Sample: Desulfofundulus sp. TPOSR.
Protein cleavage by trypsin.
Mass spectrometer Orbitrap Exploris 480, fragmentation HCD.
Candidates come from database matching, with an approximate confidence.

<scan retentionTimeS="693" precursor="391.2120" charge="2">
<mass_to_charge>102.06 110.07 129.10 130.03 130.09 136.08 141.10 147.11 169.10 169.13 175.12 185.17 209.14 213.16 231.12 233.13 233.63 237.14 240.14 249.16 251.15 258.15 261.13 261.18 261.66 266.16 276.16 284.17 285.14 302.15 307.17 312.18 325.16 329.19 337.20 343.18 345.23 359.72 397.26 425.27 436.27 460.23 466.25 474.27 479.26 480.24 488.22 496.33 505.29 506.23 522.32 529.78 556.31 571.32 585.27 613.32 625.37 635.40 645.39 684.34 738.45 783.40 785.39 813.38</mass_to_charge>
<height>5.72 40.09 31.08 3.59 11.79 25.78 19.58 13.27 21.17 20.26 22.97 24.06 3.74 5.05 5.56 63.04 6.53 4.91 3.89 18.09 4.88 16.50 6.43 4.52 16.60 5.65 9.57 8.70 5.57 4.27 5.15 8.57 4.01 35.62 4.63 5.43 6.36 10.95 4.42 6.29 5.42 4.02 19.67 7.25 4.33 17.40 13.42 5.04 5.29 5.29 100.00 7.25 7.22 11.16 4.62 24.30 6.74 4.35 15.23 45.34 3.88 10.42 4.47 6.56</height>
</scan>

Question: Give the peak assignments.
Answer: y1 +R (175.12), y3 +PG (329.19), y4 +H (466.25), y4^2+ (233.63), y5 +F (613.32), y5^2+ (307.17), b2 +PA (169.10), a2 (141.10), H immonium (110.07)

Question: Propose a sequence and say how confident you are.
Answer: PAFHPGR
How sure: near certain

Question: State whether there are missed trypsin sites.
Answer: Count: 0.

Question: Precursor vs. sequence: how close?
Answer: The calculated m/z is 391.2088, so the error is +8.1 ppm.

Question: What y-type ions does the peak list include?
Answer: y1, y3, y4 and y5.

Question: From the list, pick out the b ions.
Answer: b2.